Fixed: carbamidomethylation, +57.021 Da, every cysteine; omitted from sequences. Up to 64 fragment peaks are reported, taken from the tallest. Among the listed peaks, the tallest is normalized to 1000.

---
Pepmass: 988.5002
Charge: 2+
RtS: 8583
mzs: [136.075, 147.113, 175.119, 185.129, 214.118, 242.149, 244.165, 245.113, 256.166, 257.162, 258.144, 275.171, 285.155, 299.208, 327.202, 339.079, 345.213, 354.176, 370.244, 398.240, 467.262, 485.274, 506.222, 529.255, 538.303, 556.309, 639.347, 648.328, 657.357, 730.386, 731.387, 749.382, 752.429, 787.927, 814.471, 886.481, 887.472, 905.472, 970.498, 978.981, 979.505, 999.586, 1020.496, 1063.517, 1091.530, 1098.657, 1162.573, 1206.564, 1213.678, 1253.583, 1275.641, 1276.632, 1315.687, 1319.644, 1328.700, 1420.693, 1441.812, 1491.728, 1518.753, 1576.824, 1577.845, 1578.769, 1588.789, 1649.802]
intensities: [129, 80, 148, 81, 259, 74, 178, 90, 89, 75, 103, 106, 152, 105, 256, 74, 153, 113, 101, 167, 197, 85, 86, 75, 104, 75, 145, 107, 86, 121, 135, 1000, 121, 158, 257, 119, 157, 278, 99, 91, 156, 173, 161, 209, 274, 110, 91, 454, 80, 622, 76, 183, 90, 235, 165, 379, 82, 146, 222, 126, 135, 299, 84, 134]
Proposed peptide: AAALASATIDADGVPSGYTPK
Confidence: 99%
Chemical formula: C86H138N22O31 | Calculated mass: 1974.9898 Da | Error: -2.0 ppm | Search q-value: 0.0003 | Precursor neutral mass: 1974.986 Da | Cleavage: one end was not made by the enzyme | Residues the ladder does not order: G13-V14, P15-Y18
What each peak is:
  136.075 Y immonium
  147.113 y1
  185.129 internal AL
  214.118 b3
  244.165 y2
  256.166 internal AAL
  299.208 a4
  327.202 b4
  345.213 y3
  370.244 a5
  398.240 b5
  467.262 b6-H2O
  485.274 b6
  506.222 internal PSGYT
  538.303 b7-H2O
  556.309 b7
  639.347 b8-H2O
  657.357 b8
  749.382 y7
  752.429 b9-H2O
  905.472 y9
  979.505 precursor-H2O 2+
  1020.496 y10
  1091.530 y11
  1206.564 y12
  1319.644 y13
  1420.693 y14
  1491.728 y15
  1578.769 y16
  1649.802 y17

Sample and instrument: Digestion: trypsin. Recorded with HCD fragmentation (instrument: Q Exactive).